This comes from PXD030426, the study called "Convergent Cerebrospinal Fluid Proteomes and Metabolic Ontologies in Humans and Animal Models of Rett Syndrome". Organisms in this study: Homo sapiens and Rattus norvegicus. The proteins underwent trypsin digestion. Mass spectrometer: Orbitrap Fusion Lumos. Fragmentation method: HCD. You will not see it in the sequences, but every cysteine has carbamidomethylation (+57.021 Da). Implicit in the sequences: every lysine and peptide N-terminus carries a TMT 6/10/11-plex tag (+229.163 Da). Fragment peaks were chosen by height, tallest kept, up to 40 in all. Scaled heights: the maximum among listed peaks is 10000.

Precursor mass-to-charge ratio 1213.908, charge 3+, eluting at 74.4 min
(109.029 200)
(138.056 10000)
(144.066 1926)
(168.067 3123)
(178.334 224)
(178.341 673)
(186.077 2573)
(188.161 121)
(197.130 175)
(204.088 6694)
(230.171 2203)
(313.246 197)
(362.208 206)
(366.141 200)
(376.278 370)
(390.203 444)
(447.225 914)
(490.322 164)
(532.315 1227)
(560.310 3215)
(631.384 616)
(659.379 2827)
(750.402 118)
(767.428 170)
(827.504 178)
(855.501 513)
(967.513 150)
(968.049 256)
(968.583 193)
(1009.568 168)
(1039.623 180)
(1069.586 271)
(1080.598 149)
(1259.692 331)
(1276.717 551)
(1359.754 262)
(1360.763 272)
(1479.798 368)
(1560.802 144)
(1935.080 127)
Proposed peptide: CGLVPVLAENYN[Glycan:HexNAc6Hex3]K
Probability correct: 0.90
PTMs: an N-glycan of composition HexNAc6Hex3 on N12 | Molecular formula: C147[13C]8H253N25[15N]2O69S | Matched intensity: 94% | Cleavages seen: 10 of 12 | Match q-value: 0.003 | Observed mass: 3638.702 Da
Annotated peaks:
138.06 → ox HexNAc fragment
204.09 → ox HexNAc
560.31 → b(3)
168.07 → ox HexNAc-2H2O
659.38 → b(4)
186.08 → ox HexNAc-H2O
230.17 → cleaved tag
144.07 → ox HexNAc fragment
532.32 → a(3)
447.23 → b(2)
631.38 → a(4)
1276.72 → y(9)
855.50 → b(6)
390.20 → b(1)
376.28 → y(1)
1259.69 → y(9)-NH3
1069.59 → Y1^2
968.05 → Y0^2
362.21 → a(1)
366.14 → ox HexHexNAc
968.58 → b(7)
1039.62 → b(8)
827.50 → a(6)
197.13 → internal VP
767.43 → y(4)
490.32 → y(2)
967.51 → y(6)
1080.60 → y(7)
1935.08 → Y0
750.40 → y(4)-NH3